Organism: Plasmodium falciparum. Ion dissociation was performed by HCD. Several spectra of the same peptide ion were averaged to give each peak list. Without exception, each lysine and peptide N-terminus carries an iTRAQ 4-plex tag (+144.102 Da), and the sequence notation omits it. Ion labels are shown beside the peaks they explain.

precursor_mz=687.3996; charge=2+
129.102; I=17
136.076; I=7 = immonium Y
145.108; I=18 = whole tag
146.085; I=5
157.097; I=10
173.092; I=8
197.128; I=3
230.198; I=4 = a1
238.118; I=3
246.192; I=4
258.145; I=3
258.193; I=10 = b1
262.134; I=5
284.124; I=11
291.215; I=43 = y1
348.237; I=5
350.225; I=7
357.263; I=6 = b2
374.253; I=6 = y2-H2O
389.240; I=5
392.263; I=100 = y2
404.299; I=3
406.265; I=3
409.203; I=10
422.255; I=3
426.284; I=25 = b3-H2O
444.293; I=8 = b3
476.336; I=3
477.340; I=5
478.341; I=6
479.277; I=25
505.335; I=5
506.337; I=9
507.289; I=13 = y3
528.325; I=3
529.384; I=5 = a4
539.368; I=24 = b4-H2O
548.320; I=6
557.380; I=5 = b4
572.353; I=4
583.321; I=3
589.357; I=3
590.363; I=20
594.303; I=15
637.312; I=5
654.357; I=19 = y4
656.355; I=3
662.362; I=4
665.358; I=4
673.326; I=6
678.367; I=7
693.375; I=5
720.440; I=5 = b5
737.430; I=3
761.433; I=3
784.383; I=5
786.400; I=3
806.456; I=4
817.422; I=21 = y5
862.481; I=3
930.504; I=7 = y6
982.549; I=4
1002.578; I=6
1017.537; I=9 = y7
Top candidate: LVSLYFDTK (99%)
PTMs: only the fixed ones
Theoretical neutral mass: 1372.7846 Da
Order not shown by the fragments: none